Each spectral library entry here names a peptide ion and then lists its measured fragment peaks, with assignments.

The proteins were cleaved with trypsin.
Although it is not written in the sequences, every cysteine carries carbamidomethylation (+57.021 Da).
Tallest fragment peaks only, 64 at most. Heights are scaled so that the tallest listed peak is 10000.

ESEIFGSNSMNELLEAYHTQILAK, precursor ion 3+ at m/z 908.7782
86.098 | 1466 immonium L/I
102.051 | 2864 a1+
120.076 | 1461
171.070 | 1059
181.054 | 2637
189.080 | 1010 a2+
197.123 | 1456
199.065 | 5571 b2-H2O+
202.081 | 1004 int. SN
215.135 | 1285
217.076 | 3220 b2+
218.145 | 1566 y2+
233.158 | 1135
243.127 | 2135
282.102 | 1357
300.111 | 1290
301.126 | 1080 int. YH
310.097 | 3438
328.109 | 8774 b3-H2O+
330.163 | 1632 int. SEI
331.223 | 1678 y3+
346.118 | 10000 b3+
357.170 | 1431
395.190 | 1556
413.199 | 2612
431.209 | 1064
441.193 | 2104 b4-H2O+
444.313 | 1061 y4+
448.174 | 1281
473.214 | 1148 int. AYHT
493.198 | 1169
572.380 | 1160 y5+
588.263 | 1004 b5-H2O+
601.273 | 1224
673.395 | 1340
673.426 | 2245 y6+
730.328 | 1179
810.491 | 2245 y7+
811.477 | 1343
827.450 | 993
843.391 | 2057
956.510 | 1632 y8-NH3+
957.479 | 1070
973.531 | 1004
973.553 | 3088 y8+
973.575 | 2240
1031.516 | 999 y18++
1044.558 | 2249
1044.602 | 3823 y9+
1069.558 | 1848
1133.559 | 1693 y20++
1134.070 | 4341 y20++ M+1
1140.613 | 1135
1173.607 | 2355
1173.641 | 3867 y10+
1173.673 | 1180
1286.683 | 1798
1286.731 | 4114 y11+
1399.811 | 1793 y12+
1399.862 | 1224
1642.912 | 1177 y14+
2101.066 | 2285 y19-H2O+
2119.077 | 7026 y19+
2248.105 | 2397 y20-H2O+
Probability correct: 99%

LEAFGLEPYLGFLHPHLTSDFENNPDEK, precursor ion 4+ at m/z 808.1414
86.094 | 3188 immonium L/I
102.052 | 771
110.067 | 1009
120.075 | 1921
136.070 | 1068
143.111 | 996
171.107 | 1216
191.113 | 1825
205.090 | 854
213.078 | 758
215.133 | 7236 a2+
219.106 | 1356
233.123 | 3547
235.113 | 2905
243.128 | 10000 b2+
258.139 | 2140 y2-H2O+
261.117 | 2281
276.128 | 2783
276.149 | 2487 y2+
300.153 | 1324 int. GLE
314.165 | 4043 b3+
318.176 | 1337
330.140 | 854
342.127 | 1254 int. PDE
354.163 | 810
361.219 | 1298
374.200 | 1144
387.159 | 1093
389.212 | 745 int. AFGL
433.238 | 771
447.220 | 1073 int. FGLE
455.230 | 1227
470.220 | 811 y4-H2O+
473.243 | 785
488.232 | 5244 y4+
490.264 | 912 a5+
518.261 | 1838 b5+
568.321 | 990
578.302 | 771 int. PYLGF
602.283 | 790 y5+
651.300 | 720
663.388 | 720
716.328 | 2179 y6+
760.385 | 912 b7+
802.430 | 745
828.427 | 1729
828.464 | 1510
845.391 | 877 y7+
992.434 | 1447 y8+
1049.485 | 1356
1105.534 | 1915 y19++
1155.511 | 1080
1235.583 | 2610 y21++
1236.144 | 1118
1295.547 | 874 y11+
1295.585 | 1105
1478.780 | 848
1642.724 | 1067 y14+
2096.991 | 3882 y18+
2097.028 | 2898
2211.011 | 925
2211.105 | 1561
2470.176 | 1790 y21+
2470.215 | 6206
Probability correct: 99%

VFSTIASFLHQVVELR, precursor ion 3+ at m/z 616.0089
86.098 | 2521 immonium L/I
87.047 | 1020
120.078 | 5648 immonium F
133.081 | 1691
136.071 | 1318
157.125 | 1022
187.136 | 2535
189.086 | 1140 int. ST
215.135 | 1362 int. TI
219.144 | 8122 a2+
221.132 | 1953
247.138 | 1806 b2+
266.118 | 1022 int. HQ
284.158 | 1140 int. STI-H2O
288.198 | 3305 y2+
300.135 | 1716
302.164 | 979 int. STI
310.160 | 979
318.137 | 1156
343.155 | 1672
373.208 | 1553 int. STIA
391.226 | 1022
399.257 | 1227
417.203 | 1511 b4-H2O+
417.244 | 1302 y3+
419.213 | 1081
431.217 | 1140
440.752 | 1186 y7++
510.284 | 1467
516.310 | 2205 y4+
556.293 | 979
589.304 | 988
648.352 | 1142
684.362 | 1302
743.428 | 3124 y6+
743.462 | 2990
747.404 | 979
804.414 | 1628
804.455 | 2458
874.004 | 993 y15++
880.474 | 2956
880.500 | 6281 y7+
880.533 | 2491
882.510 | 1554
918.523 | 1308
993.567 | 1140 y8+
993.612 | 1953
994.599 | 2116
1063.548 | 1797
1140.641 | 1140 y9+
1141.665 | 1674
1227.698 | 2458 y10+
1228.675 | 1140
1263.645 | 1834
1280.692 | 1302 y11-H2O+
1298.682 | 1512
1298.739 | 10000 y11+
1411.791 | 2606 y12+
1512.852 | 3451 y13+
1563.861 | 1509
1581.868 | 1183 y14-H2O+
1599.853 | 9348 y14+
1599.923 | 9473
1746.925 | 2812 y15+
Probability correct: 99%